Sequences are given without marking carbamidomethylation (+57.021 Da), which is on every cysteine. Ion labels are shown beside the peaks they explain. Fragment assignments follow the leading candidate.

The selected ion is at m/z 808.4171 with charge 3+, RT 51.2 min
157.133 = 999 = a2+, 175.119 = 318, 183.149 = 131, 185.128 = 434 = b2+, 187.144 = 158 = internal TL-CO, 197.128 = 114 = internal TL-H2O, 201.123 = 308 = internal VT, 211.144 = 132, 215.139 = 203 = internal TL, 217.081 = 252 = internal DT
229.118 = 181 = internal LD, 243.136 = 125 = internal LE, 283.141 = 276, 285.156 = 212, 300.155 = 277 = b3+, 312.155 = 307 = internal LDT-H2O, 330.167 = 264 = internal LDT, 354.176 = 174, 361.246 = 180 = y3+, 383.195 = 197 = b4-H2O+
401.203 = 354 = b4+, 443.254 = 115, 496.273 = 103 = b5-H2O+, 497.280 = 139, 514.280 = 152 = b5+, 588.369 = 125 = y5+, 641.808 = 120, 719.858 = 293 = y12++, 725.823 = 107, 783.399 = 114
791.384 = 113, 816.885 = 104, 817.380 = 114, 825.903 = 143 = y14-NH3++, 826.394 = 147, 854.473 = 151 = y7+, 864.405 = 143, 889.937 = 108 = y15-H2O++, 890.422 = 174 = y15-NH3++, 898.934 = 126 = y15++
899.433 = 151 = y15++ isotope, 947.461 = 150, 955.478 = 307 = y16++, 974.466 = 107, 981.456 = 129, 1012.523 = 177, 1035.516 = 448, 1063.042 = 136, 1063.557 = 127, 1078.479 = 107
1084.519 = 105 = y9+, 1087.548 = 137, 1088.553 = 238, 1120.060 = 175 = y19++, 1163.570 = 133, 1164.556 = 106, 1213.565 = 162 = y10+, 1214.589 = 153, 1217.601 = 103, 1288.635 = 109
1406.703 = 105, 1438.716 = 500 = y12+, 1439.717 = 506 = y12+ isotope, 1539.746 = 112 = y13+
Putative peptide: ALDTLLEQTPKEDDEHQVTIK
Estimated confidence: 99%
Precursor error: +2.8 ppm
Share of listed intensity explained: 61%
Bonds covered: 12 of 20
Protein: DmX-like protein 2 isoform X1 (DMXL2, A0A6J2B7W7)
Taxon: Zalophus californianus
Neutral mass: 2422.229 Da
Order taken from the database: A1-L2, E7-Q8, P10-K11, E15-H16, Q17-V18, T19-K21

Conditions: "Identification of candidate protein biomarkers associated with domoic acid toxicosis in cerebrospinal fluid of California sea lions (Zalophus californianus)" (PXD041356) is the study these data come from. Material from Zalophus californianus was analysed. The proteins were cleaved with trypsin. Data acquired on Orbitrap Fusion Lumos.